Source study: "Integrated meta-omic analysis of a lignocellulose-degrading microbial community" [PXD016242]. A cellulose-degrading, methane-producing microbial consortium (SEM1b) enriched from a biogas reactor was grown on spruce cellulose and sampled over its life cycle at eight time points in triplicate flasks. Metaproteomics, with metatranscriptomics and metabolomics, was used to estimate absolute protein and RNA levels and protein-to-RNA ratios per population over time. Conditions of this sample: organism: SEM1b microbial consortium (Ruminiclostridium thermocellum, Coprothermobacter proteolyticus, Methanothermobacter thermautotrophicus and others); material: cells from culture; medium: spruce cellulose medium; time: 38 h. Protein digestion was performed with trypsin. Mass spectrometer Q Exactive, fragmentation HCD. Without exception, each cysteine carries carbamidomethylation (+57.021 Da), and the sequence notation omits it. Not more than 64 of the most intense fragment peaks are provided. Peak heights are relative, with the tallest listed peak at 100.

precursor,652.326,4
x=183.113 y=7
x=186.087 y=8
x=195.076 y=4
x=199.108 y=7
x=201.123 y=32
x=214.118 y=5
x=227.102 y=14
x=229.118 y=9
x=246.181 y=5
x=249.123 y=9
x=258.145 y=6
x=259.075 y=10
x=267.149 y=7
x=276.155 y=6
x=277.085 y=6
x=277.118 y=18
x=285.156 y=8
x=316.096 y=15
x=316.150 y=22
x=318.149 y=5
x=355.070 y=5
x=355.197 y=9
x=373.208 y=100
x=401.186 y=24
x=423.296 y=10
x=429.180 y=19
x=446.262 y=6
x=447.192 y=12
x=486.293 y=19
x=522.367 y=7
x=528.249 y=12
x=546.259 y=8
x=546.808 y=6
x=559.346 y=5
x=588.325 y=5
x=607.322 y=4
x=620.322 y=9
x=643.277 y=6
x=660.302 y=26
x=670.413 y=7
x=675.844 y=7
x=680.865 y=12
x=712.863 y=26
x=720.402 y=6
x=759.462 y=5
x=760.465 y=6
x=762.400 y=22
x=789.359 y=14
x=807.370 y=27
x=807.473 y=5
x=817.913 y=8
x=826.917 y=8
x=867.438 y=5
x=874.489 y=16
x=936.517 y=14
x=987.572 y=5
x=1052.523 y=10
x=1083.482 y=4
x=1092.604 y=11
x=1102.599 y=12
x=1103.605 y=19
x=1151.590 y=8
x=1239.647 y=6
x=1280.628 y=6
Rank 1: EM[Oxidation]GIVNFFEVGQM[Oxidation]GVEHALLPEK
Probability: 99%
Matched intensity: 69%; Source protein: 3-isopropylmalate dehydratase large subunit (leuC, A3DHI4); Protein's organism: Acetivibrio thermocellus; Precursor neutral mass: 2605.275 Da; Order taken from the database: E1-M2, G3-I4, G11-Q12, G14-V15, A18-L19, E22-K23
Annotation: [(186.087, "internal GQ"), (199.108, "internal PE-CO"), (214.118, "internal VN"), (227.102, "internal PE"), (229.118, "internal EV"), (249.123, "internal FE-CO"), (258.145, "y2-H2O"), (259.075, "b2-H2O"), (276.155, "y2"), (277.085, "b2"), (277.118, "internal FE"), (285.156, "internal VGQ"), (316.096, "b3-H2O"), (318.149, "internal M[Oxidation]GI"), (355.197, "y3-H2O"), (373.208, "y3"), (429.180, "b4-H2O"), (447.192, "b4"), (486.293, "y4"), (528.249, "b5-H2O"), (546.259, "b5"), (546.808, "y10 2+"), (588.325, "y11-CH4SO 2+"), (620.322, "y11 2+"), (643.277, "b6-NH3"), (660.302, "b6"), (670.413, "y6"), (675.844, "y12-NH3 2+"), (680.865, "y13-CH4SO 2+"), (712.863, "y13 2+"), (762.400, "y14 2+"), (789.359, "b7-H2O"), (807.370, "b7"), (807.473, "y7"), (817.913, "y15-H2O 2+"), (826.917, "y15 2+"), (936.517, "y8"), (1083.482, "b9"), (1092.604, "y10"), (1239.647, "y11")]
Looks chimeric with: SLDLDSIIAEVK (2+, m/z 651.86): b2 201.123, y2 246.181, b3 316.150, y4 446.262, y5 559.346, y7 759.462, y8 874.489, y9 987.572, y10 1102.599